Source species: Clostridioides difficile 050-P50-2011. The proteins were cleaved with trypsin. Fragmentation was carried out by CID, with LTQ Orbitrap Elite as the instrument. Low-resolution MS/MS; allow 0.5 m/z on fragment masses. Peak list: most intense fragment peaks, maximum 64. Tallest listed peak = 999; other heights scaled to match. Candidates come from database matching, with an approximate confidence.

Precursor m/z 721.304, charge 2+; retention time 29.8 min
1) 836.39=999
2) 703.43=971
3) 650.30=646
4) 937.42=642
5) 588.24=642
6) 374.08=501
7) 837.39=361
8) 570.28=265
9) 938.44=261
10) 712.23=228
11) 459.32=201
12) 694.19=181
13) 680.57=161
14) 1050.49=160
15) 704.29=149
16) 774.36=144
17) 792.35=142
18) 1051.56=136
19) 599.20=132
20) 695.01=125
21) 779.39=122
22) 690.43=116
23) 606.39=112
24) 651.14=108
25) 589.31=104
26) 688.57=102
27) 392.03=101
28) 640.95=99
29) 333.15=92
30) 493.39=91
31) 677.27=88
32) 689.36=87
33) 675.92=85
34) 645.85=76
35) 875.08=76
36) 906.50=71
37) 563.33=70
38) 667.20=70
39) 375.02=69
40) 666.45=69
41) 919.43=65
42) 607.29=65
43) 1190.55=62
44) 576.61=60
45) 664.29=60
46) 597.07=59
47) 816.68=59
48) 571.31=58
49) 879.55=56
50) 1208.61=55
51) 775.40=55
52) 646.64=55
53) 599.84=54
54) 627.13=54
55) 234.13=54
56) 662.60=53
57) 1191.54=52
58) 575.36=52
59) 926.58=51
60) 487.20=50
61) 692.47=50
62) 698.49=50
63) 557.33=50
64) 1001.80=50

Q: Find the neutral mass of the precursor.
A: It comes to 1440.593 Da, via (m/z − 1.00728) × 2.

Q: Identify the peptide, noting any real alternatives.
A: EDM(ox)LTGESDDVSK
Estimated confidence: 0.99
Not ruled out: n/a

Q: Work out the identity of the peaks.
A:
234.13	y2
333.15	y3
563.33	y5
650.30	y6
779.39	y7
836.39	y8
937.42	y9
1050.49	y10
599.20	y11^2
392.03	b3
606.39	b5
792.35	b7
1208.61	b11
919.43	y9-H2O
374.08	b3-H2O
487.20	b4-H2O
588.24	b5-H2O
774.36	b7-H2O
1190.55	b11-H2O
712.23	p-H2O^2
375.02	b3-H2O isotope
589.31	b5-H2O isotope
651.14	y6 isotope
775.40	b7-H2O isotope
837.39	y8 isotope
938.44	y9 isotope
1051.56	y10 isotope
1191.54	b11-H2O isotope

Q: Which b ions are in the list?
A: b3, b5, b7 and b11.

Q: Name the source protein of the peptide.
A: P-type Ca(2+) transporter (BN1095_260025, A0A069A961), residues 173 to 185 (not unique: other genes encoding it, 3).